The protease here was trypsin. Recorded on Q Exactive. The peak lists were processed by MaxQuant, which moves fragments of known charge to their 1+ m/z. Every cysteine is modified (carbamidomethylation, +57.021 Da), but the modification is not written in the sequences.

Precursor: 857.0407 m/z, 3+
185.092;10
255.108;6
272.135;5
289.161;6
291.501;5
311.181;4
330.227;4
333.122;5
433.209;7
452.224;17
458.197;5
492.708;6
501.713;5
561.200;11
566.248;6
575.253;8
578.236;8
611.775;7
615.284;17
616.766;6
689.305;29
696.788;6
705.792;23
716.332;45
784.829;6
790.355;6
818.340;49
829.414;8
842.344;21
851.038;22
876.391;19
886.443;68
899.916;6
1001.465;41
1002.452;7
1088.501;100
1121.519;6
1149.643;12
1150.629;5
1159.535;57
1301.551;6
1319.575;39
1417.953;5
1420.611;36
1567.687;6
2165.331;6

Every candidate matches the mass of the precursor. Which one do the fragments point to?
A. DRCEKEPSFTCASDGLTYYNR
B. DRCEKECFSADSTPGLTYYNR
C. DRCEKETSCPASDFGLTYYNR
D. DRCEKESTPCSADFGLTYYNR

Result: A, DRCEKEPSFTCASDGLTYYNR. The b and y ions that match come to 23 for A, 12 for B, 12 for C and 12 for D.

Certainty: confident, 99%
Ions assigned: 289.161: y2 +NR, 452.224: y3 +Y, 615.284: y4 +Y, 716.332: y5 +T, 829.414: y6 +L, 886.443: y7 +G, 1001.465: y8 +D, 1088.501: y9 +S, 1159.535: y10 +A, 1319.575: y11 +C, 1420.611: y12 +T, 1567.687: y13 +F, 876.391: y15++ +PS, 272.135: b2 +DR, 561.200: b4 +CE, 689.305: b5 +K, 818.340: b6 +E, 458.197: b7++ +P, 501.713: b8++ +S, 575.253: b9++ +F, 705.792: b11++ +TC, 784.829: b13++ +AS, 842.344: b14++ +D, 1301.551: y11-H2O, 255.108: b2-NH3, 492.708: b8-H2O++, 566.248: b9-H2O++, 616.766: b10-H2O++, 696.788: b11-H2O++, 851.038: p-H2O+++, 185.092: int. PS, 333.122: int. TCA, 433.209: int. PSFT